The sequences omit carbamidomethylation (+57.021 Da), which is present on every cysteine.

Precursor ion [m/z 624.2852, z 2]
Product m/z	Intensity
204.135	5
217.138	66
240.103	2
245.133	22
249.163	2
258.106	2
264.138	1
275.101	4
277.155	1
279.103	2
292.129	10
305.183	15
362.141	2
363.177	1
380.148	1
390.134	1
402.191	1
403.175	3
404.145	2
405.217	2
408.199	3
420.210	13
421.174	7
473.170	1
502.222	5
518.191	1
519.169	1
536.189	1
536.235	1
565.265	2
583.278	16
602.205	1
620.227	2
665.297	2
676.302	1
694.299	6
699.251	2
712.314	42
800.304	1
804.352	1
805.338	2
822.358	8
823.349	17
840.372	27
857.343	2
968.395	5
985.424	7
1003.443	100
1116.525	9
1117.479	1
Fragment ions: 204.135 is y2+ +GK, 305.183 is y3+ +T, 420.210 is y4+ +D, 583.278 is y5+ +Y, 712.314 is y6+ +E, 840.372 is y7+ +Q, 1003.443 is y8+ +Y, 502.222 is y8++, 1116.525 is y9+ +I, 245.133 is b2+ +MI, 408.199 is b3+ +Y, 665.297 is b5+ +QE, 565.265 is y5-H2O+, 694.299 is y6-H2O+, 822.358 is y7-H2O+, 823.349 is y7-NH3+, 985.424 is y8-H2O+, 217.138 is a2+, 277.155 is IY internal, 292.129 is YQ internal, 380.148 is YDT internal, 405.217 is IYQ internal, 421.174 is YQE internal
Proposed peptide: MIYQEYDTGK - 99%
Modifications: none | Elemental formula: C55H82N12O19S | Backbone bonds with an ion: 8 of 9 | Observed mass: 1246.556 Da | Stretches of unproven order: G9-K10

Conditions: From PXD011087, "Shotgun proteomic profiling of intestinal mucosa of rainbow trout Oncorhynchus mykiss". Sample species: Oncorhynchus mykiss. The protein sample was treated with trypsin for digestion. Mass spectrometer used: TripleTOF 5600.